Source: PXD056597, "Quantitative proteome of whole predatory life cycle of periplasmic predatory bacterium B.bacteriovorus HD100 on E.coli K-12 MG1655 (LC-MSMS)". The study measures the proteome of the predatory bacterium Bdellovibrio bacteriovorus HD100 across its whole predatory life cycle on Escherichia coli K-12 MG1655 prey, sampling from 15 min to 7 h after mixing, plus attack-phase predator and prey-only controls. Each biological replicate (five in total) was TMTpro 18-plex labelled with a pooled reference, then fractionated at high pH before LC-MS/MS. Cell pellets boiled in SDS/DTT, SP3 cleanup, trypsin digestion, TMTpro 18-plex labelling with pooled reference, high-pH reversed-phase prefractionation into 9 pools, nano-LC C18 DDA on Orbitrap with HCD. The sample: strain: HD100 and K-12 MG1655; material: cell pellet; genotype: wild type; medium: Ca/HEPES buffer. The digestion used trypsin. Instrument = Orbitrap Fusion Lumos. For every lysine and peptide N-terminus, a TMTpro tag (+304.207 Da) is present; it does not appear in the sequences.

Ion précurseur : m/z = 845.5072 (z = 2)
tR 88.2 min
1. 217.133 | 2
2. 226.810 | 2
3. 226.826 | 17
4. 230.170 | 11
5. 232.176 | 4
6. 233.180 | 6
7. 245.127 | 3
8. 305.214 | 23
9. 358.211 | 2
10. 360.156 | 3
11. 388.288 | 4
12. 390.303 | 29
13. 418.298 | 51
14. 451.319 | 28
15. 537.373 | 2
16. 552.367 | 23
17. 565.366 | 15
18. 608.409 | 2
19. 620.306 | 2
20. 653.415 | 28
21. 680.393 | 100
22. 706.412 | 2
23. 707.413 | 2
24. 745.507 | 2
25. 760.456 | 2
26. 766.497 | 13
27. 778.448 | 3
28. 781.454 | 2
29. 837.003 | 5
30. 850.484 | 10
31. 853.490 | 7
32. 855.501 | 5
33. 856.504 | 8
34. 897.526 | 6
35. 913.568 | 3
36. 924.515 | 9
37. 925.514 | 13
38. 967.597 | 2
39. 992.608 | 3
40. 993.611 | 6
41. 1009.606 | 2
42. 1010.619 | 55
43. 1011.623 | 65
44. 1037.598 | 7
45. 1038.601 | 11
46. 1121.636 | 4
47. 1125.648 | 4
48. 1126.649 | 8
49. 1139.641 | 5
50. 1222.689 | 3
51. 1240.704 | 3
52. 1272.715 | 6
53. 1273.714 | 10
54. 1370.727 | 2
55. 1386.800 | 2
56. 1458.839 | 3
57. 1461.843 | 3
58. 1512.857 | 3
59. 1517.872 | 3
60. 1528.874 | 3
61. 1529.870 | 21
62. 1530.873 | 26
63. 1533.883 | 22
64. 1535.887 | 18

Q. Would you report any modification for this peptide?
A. No reportable modification.

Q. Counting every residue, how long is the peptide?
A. The peptide is 9 residues long.

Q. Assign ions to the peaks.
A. y1 at 451.319, y2 at 552.367, y3 at 653.415, y4 at 766.497, y5 at 913.568, y6 at 1010.619, y7 at 1125.648, y8 at 1272.715, b1 at 418.298, b2 at 565.366, b3 at 680.393, b5 at 924.515, b6 at 1037.598, y6-H2O at 992.608, a1 at 390.303, a2 at 537.373, a6 at 1009.606, int. PF-CO at 217.133, int. PF at 245.127, int. PFL at 358.211, int. FDP at 360.156, intact tag at 305.214, y6 isotope at 1011.623

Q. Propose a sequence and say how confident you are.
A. IFDPFLTTK
Confidence: 99%
Next best: none